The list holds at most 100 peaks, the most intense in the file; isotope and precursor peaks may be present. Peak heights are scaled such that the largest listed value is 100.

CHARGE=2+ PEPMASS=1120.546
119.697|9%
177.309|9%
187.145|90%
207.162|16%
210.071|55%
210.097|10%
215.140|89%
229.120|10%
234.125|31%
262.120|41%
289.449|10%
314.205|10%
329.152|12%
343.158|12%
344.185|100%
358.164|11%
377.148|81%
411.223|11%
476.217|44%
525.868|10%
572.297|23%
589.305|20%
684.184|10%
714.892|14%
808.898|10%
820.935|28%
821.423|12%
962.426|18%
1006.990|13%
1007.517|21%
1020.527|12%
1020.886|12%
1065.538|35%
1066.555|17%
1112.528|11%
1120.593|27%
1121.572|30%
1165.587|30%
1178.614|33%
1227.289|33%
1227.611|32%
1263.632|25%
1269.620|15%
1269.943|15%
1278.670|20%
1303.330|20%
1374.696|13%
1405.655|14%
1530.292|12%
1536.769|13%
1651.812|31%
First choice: NFDVLDEETGLADRGTFIID
Reliability: highly likely
Modifications: none
Elemental formula: C98H150N24O36
Monoisotopic mass: 2239.0645 Da
Share of listed intensity explained: 27%
Cleavages seen: 7 of 19
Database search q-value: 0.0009
Measured neutral mass: 2239.077 Da
Termini: one end was not made by the enzyme
Ion assignments:
  229.120 y2-H2O
  234.125 a2
  262.120 b2
  358.164 internal-LDE
  377.148 b3
  476.217 b4
  589.305 b5
  962.426 b8
  1007.517 y9
  1278.670 y12
  1536.769 y14
  1651.812 y15

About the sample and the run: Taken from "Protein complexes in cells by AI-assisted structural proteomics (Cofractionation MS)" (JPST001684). Sample organism: Bacillus subtilis subsp. subtilis str. 168. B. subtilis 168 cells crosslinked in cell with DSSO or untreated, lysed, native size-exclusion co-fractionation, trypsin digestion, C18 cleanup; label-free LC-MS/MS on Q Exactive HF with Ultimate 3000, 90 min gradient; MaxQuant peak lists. Experimental condition: strain: 168. The proteins were cleaved with trypsin.